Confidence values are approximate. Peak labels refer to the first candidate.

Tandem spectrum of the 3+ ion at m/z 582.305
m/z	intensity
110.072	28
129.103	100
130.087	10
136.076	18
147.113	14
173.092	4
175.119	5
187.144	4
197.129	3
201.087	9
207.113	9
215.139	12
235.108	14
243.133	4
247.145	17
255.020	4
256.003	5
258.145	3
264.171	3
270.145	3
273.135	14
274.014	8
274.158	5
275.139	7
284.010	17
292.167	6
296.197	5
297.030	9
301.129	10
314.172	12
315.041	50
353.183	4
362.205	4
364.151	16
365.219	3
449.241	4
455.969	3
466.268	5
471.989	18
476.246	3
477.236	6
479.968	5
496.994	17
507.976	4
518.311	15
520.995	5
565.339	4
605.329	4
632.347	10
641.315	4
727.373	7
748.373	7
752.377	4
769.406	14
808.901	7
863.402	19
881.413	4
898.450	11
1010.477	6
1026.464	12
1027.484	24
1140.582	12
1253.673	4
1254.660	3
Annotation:
m/z 110.07: imm. H
m/z 129.10: y(1)-H2O
m/z 130.09: y(1)-NH3
m/z 136.08: imm. Y
m/z 147.11: y(1)
m/z 173.09: y(3)-NH3(2+)
m/z 258.15: y(2)-NH3
m/z 264.17: a(2)
m/z 274.16: b(2)-H2O
m/z 275.14: b(2)-NH3
m/z 292.17: b(2)
m/z 314.17: int. AEL
m/z 362.21: y(3)
m/z 364.15: int. YAE
m/z 476.25: y(4)
m/z 477.24: int. YAEL
m/z 605.33: b(5)
m/z 632.35: y(5)
m/z 727.37: y(12)(2+)
m/z 752.38: y(6)-NH3
m/z 769.41: y(6)
m/z 808.90: y(13)(2+)
m/z 881.41: y(7)-NH3
m/z 898.45: y(7)
m/z 1010.48: y(8)-NH3
m/z 1027.48: y(8)
m/z 1140.58: y(9)
m/z 1253.67: y(10)
Hits:
#1 KYAELLEEHRNSQK: secure
Modified residues: none
Molecular formula: C75H121N23O25
Calculated mass: 1743.8904 Da
Bond coverage: 11 of 13
Precursor neutral mass: 1743.893 Da
Residues the ladder does not order: A3-E4, S12-Q13

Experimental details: This one is from Homo sapiens. Conditions of this sample: strain: HEK293T; material: cells; method: Q Exactive, data-dependent MS/MS. Peptides were produced with trypsin as the protease. Tandem mass spectra were obtained by HCD.